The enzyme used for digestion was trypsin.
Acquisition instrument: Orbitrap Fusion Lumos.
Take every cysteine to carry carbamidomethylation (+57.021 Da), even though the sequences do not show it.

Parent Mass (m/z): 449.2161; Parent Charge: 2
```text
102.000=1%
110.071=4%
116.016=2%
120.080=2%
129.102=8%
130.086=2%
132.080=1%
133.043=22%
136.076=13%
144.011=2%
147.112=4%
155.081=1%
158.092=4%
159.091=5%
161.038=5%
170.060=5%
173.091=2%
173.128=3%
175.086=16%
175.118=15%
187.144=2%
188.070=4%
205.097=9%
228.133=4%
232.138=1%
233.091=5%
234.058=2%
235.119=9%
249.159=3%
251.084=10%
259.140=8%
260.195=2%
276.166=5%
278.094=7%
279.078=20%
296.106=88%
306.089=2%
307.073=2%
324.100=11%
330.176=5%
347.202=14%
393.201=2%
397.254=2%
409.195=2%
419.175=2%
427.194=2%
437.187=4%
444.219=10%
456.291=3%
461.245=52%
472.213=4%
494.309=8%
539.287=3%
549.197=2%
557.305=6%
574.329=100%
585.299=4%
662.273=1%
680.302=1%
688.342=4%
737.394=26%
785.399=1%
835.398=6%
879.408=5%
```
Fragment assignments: 175.118 [y1], 276.166 [y2], 347.202 [y3], 461.245 [y4], 574.329 [y5], 737.394 [y6], 324.100 [b2], 437.187 [b3], 158.092 [y1-17], 259.140 [y2-17], 330.176 [y3-17], 444.219 [y4-17], 557.305 [y5-17], 306.089 [b2-18], 419.175 [b3-18], 133.043 [a1], 296.106 [a2], 155.081 [int(AT-18)], 173.091 [int(AT)], 228.133 [int(LN)], 136.076 [Imm-Y]
Leading candidate: CYLNATR [0.99]
Modified residues: only the fixed ones
Chemical formula: C37H60N12O12S
Theoretical neutral mass: 896.4174 Da
Share of listed intensity explained: 68%
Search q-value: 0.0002
Neutral mass: 896.418 Da
Order not shown by the fragments: none